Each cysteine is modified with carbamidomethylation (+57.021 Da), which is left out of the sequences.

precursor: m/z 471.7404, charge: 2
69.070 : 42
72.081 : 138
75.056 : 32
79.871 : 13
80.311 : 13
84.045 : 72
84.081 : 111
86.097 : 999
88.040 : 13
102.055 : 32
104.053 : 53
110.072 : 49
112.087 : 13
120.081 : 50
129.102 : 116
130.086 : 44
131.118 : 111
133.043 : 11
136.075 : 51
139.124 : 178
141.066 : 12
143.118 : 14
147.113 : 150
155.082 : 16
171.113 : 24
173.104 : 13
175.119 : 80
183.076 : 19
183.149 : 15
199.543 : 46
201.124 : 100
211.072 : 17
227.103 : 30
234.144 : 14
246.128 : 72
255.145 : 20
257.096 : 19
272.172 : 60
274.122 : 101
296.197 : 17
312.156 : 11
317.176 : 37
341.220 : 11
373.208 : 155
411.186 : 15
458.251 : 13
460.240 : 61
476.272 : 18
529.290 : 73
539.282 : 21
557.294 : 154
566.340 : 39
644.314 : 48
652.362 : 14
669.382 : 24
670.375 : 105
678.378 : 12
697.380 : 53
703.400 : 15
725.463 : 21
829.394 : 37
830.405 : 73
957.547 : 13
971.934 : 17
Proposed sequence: LGQDAWPR
Probability correct: 0.90
Other possibilities: none close
Modifications: none | Calculated mass: 941.4719 Da | Share of listed intensity explained: 36% | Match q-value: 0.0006 | Organism: Schistosoma mansoni | Precursor neutral mass: 941.466 Da | Order not fixed by the main ion series: none
Peaks accounted for: 84.045 (imm. Q-NH3), 86.097 (imm. L/I), 88.040 (imm. D), 112.087 (imm. R-NH3), 143.118 (a(2)), 171.113 (b(2)), 175.119 (y(1)), 255.145 (y(2)-NH3), 272.172 (y(2)), 458.251 (y(3)), 529.290 (y(4)), 644.314 (y(5)), 829.394 (y(7))

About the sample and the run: The sample under study is from Schistosoma mansoni. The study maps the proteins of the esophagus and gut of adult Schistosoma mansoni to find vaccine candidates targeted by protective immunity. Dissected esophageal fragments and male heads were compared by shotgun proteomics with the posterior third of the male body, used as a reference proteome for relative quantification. The proteins had been digested by trypsin.